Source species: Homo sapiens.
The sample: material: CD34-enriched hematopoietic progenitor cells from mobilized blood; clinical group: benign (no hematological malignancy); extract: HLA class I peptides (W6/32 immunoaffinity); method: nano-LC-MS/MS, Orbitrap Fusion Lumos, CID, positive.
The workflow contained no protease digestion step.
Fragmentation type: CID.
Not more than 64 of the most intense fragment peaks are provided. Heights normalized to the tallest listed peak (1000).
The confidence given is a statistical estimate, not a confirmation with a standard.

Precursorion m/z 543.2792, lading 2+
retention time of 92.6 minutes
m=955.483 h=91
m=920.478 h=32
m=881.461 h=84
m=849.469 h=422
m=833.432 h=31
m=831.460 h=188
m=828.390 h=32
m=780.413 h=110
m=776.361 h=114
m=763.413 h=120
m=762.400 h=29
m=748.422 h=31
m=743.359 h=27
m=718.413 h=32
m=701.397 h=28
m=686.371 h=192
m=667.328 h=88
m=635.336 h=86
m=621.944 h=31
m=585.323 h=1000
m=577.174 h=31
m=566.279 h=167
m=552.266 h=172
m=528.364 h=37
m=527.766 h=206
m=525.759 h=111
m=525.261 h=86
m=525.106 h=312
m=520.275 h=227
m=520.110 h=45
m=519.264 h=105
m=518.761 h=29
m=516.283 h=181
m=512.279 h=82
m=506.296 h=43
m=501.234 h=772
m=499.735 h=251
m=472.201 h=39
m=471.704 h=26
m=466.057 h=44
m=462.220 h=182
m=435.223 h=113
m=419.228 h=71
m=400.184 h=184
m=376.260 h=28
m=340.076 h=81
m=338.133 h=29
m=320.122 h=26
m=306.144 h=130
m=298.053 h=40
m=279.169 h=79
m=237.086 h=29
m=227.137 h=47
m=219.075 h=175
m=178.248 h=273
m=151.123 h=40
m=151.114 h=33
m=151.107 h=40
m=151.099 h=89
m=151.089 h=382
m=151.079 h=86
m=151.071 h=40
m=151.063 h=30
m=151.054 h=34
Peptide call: TLQEITFSF
Confidence in the match: likely
Lower-ranked matches: FASLTFEGTL [unlikely]
Observed mass: 1084.544 Da
Ions assigned (first sequence): b5 at 585.32; y4 at 501.23; b6 at 686.37; y3 at 400.18; b8 at 920.48; b7 at 833.43; y6 at 743.36